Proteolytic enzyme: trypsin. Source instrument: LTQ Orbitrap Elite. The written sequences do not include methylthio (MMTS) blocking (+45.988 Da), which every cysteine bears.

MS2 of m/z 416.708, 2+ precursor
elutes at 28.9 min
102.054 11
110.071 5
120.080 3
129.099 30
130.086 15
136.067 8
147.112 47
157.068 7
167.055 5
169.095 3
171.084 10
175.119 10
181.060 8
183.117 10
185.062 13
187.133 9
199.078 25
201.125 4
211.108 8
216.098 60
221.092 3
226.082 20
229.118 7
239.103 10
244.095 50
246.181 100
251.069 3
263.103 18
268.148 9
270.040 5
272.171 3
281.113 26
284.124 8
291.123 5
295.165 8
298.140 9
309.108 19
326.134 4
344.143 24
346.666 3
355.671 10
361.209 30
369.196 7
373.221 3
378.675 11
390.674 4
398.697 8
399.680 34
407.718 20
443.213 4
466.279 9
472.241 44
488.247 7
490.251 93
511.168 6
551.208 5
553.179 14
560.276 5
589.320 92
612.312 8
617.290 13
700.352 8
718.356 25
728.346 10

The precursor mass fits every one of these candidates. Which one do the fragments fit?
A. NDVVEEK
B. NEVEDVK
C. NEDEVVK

Answer: B
A count of matched b and y ions gives 2 for A, 8 for B and 6 for C.

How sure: 90%
Fragment matches:
* 147.112 = y1
* 246.181 = y2
* 361.209 = y3
* 490.251 = y4
* 589.320 = y5
* 295.165 = y5++
* 718.356 = y6
* 244.095 = b2
* 130.086 = y1-NH3
* 472.241 = y4-H2O
* 700.352 = y6-H2O
* 226.082 = b2-H2O
* 326.134 = b3-NH3
* 216.098 = a2
* 201.125 = int. EV-CO
* 211.108 = int. EV-H2O
* 229.118 = int. EV
* 344.143 = int. VED
* 443.213 = int. VEDV
* 102.054 = Imm-E